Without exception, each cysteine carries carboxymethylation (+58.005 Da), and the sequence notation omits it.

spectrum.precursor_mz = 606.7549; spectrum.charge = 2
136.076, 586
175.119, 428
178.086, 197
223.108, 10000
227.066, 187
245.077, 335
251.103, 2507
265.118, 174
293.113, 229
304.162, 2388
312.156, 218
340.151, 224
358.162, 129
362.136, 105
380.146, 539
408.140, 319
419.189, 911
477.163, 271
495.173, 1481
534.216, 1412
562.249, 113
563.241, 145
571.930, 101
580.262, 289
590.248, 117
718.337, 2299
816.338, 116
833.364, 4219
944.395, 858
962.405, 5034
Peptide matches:
  SYEDIADDER (prob. 99%)
Mods: none; Elemental formula: C49H73N13O23; Theoretical neutral mass: 1211.4942 Da; Explained intensity: 97%
What each peak is:
223.108 a(2)
962.405 y(8)
833.364 y(7)
251.103 b(2)
304.162 y(2)
718.337 y(6)
495.173 b(4)
534.216 y(4)
419.189 y(3)
944.395 y(8)-H2O
136.076 Y immonium
380.146 b(3)
175.119 y(1)
245.077 int ED
408.140 int YED
477.163 b(4)-H2O
293.113 int YE
340.151 int EDI-H2O
227.066 int ED-H2O
265.118 int YE-CO
563.241 y(9)^2
358.162 int EDI
590.248 b(5)-H2O
816.338 y(7)-NH3
362.136 b(3)-H2O

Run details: The sample derives from Sus scrofa. Digestion protease: trypsin. The experiment used Orbitrap Fusion as its mass spectrometer.